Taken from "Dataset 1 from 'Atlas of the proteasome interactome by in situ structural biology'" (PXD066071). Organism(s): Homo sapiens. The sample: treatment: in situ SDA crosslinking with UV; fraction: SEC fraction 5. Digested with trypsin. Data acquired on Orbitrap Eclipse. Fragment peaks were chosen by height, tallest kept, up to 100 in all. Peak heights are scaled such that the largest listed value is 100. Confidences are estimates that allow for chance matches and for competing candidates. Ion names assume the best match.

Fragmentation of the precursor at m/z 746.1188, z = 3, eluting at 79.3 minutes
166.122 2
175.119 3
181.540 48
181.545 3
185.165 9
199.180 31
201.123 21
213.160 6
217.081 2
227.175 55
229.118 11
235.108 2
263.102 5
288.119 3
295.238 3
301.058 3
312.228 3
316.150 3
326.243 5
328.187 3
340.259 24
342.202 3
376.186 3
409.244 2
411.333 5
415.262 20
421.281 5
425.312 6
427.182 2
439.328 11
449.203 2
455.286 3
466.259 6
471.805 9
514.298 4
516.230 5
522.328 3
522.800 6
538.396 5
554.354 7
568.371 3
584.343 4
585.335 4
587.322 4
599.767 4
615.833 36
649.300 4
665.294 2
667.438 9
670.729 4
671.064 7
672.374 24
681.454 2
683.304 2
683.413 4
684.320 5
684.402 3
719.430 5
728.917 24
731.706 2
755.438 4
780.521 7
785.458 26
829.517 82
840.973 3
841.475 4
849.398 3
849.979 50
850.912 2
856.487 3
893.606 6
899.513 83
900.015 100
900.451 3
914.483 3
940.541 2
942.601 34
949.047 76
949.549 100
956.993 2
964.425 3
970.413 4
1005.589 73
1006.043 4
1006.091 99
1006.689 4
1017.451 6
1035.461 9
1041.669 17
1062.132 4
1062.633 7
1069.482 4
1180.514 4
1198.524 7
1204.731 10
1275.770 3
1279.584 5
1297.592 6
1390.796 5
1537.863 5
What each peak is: 175.119 y1 +R, 719.430 y5, 466.259 y7^2+ +PD, 522.800 y8^2+ +I, 587.322 y9^2+ +E, 615.833 y10^2+ +G, 672.374 y11^2+ +L, 728.917 y12^2+ +L, 785.458 y13^2+ +L, 849.979 y14^2+ +E, 899.513 y15^2+ +V, 949.047 y16^2+ +V, 1005.589 y17^2+ +I, 670.729 y17^3+, 1062.132 y18^2+ +L, 227.175 b2 +LL, 340.259 b3 +I, 439.328 b4 +V, 538.396 b5 +V, 667.438 b6 +E, 780.521 b7 +L, 893.606 b8 +L, 1006.689 b9 +L, 914.483 y7-17, 840.973 y14-18^2+, 940.541 y16-17^2+, 199.180 a2, 411.333 a4, 185.165 int IV-28, 201.123 int VE-28, 213.160 int IV, 229.118 int VE, 312.228 int IVV, 326.243 int LIV, 328.187 int VVE, 342.202 int VEL, 425.312 int LIVV, 455.286 int VELL, 671.064 y17^3+ M+1, 841.475 y14-18^2+ M+1, 900.015 y15^2+ M+1, 949.549 y16^2+ M+1, 1006.091 y17^2+ M+1, 1062.633 y18^2+ M+1
Peptide matches:
1. LLIVVELLLGEIPDRLQFR 99%
Mods: none
Molecular formula: C105H178N26O27
Bonds covered: 14 of 18
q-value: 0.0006
Source protein: 26S proteasome non-ATPase regulatory subunit 3 (PSMD3, O43242)
Species: Homo sapiens